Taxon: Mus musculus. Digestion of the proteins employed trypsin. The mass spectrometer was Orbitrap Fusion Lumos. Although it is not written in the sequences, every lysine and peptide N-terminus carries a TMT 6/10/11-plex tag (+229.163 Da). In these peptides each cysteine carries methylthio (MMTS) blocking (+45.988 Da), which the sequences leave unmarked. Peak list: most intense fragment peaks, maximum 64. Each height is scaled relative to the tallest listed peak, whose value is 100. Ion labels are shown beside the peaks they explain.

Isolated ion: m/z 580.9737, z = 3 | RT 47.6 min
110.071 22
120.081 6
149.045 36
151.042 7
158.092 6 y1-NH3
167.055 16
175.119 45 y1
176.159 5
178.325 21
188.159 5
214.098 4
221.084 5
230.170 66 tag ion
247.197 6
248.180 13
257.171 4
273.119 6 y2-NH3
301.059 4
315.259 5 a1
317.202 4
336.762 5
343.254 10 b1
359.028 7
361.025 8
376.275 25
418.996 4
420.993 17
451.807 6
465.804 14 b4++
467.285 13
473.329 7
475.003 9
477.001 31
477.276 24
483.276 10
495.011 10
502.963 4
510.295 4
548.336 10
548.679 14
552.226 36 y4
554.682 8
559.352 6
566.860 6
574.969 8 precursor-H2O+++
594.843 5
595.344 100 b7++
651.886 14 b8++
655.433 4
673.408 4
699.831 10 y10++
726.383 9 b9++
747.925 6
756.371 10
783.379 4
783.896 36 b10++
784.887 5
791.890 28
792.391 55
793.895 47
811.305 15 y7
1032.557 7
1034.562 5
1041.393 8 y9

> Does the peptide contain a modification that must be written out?
No, nothing to report.

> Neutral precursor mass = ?
Evaluating 3 × (m/z − 1.00728) gives 1739.899 Da.

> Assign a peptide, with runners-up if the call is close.
1. LKTEGSDLCDR (99%)

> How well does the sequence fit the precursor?
A theoretical m/z of 580.9723 puts the error at +2.3 ppm.

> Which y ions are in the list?
y1, y4, y7, y9 and y10.